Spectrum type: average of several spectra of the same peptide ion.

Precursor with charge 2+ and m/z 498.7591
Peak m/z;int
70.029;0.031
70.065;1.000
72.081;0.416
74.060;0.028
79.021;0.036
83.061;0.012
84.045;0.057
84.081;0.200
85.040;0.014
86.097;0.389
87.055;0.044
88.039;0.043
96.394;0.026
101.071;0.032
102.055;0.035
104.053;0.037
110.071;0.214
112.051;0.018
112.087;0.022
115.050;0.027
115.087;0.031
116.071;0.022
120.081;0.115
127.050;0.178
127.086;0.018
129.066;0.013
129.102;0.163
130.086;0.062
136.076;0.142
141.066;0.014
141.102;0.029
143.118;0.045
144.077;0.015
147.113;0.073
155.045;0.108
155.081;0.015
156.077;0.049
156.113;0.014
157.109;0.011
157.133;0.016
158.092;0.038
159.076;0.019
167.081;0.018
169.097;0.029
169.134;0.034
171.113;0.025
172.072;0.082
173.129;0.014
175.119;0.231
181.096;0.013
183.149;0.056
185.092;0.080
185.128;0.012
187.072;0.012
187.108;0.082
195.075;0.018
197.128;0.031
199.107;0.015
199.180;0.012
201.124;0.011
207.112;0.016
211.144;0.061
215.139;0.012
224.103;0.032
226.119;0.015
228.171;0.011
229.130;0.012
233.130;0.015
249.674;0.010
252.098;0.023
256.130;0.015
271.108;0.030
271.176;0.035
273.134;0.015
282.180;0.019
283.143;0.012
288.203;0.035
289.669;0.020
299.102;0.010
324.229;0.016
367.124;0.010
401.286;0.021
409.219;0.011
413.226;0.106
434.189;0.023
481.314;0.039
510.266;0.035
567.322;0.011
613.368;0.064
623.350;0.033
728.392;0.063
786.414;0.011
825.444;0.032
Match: GNPDDPLLR
Certainty: 0.99
Elemental formula: C42H69N13O15 | Theoretical neutral mass: 995.5036 Da | Protein's organism: Escherichia coli | Order taken from the database: G1-N2
Ions assigned: 70.065 imm(P), 86.097 imm(L/I), 87.055 imm(N), 88.039 imm(D), 112.087 imm(R-NH3), 144.077 a2, 155.045 b2-NH3, 157.109 y1-H2O, 158.092 y1-NH3, 172.072 b2, 175.119 y1, 183.149 internal PL-CO, 211.144 internal PL, 249.674 y4++, 252.098 b3-NH3, 271.176 y2-NH3, 288.203 y2, 324.229 internal PLL, 367.124 b4-NH3, 401.286 y3, 413.226 y7++, 481.314 y4-NH3, 613.368 y5, 728.392 y6, 825.444 y7

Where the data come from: organism=Escherichia coli. Fragmentation mode: HCD.